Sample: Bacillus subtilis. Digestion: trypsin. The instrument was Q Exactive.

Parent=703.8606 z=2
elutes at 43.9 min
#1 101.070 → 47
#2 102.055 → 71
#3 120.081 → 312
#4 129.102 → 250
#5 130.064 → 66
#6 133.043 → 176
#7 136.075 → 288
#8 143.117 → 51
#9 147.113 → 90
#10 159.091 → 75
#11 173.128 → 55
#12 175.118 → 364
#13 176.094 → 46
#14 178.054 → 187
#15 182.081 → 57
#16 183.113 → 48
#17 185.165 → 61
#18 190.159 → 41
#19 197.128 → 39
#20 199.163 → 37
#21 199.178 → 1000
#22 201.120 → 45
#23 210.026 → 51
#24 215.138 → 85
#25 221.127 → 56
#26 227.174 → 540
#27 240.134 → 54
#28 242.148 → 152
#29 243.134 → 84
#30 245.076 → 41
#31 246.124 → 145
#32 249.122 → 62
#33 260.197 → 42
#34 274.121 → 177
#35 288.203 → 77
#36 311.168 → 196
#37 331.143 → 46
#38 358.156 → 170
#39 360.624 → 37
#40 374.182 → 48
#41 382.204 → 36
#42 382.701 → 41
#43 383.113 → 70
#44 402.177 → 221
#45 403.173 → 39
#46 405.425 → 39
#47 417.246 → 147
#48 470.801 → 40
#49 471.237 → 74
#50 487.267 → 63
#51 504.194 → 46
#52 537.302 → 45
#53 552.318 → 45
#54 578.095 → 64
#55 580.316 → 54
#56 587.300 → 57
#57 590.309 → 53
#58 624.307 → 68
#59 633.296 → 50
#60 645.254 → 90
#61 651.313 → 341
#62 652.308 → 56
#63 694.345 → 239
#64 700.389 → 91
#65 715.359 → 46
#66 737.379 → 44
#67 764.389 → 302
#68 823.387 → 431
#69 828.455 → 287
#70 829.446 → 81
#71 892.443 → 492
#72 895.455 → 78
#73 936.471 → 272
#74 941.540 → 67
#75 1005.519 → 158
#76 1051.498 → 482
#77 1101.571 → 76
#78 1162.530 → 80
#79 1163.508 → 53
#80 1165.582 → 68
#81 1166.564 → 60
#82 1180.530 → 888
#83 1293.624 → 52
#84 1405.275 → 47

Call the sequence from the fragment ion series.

The precursor sits at m/z 703.8606 with charge 2+, so the neutral mass is 1405.707 Da.

From a start of water plus a proton (19.018), the y ions read from the C-terminal end:
y1 175.118: +156.100 = R
y2 288.203: +113.085 = L/I
y3 417.246: +129.043 = E
y4 580.316: +163.070 = Y
y5 694.345: +114.029 = N
y6 823.387: +129.042 = E
y7 936.471: +113.084 = L/I
y8 1051.498: +115.027 = D
y9 1180.530: +129.032 = E
y10 1293.624: +113.094 = L/I
The gap from the last y ion to the whole peptide (MH+) is 113.09, which corresponds to L/I

b ladder as read from the N-terminus, with a proton (1.007) as the base:
b2 227.174: +226.167 = a gap consistent with L/I + L/I
b4 471.237: +244.063 = a gap (could be D + E, in either order)

The spectrum matches LLEDLENYELR, whose calculated mass is 1405.709 Da. The masses do not tell L from I, so that choice is not read from the ladders.

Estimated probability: 0.99
Explained peaks: 175.12 y1 | 288.20 y2 | 417.25 y3 | 580.32 y4 | 694.35 y5 | 823.39 y6 | 936.47 y7 | 1051.50 y8 | 1180.53 y9 | 1293.62 y10 | 227.17 b2 | 471.24 b4 | 1162.53 y9-H2O | 1163.51 y9-NH3 | 199.18 a2 | 215.14 LE-CO internal | 243.13 LE internal | 245.08 ED internal | 358.16 LED internal | 102.06 immonium E | 136.08 immonium Y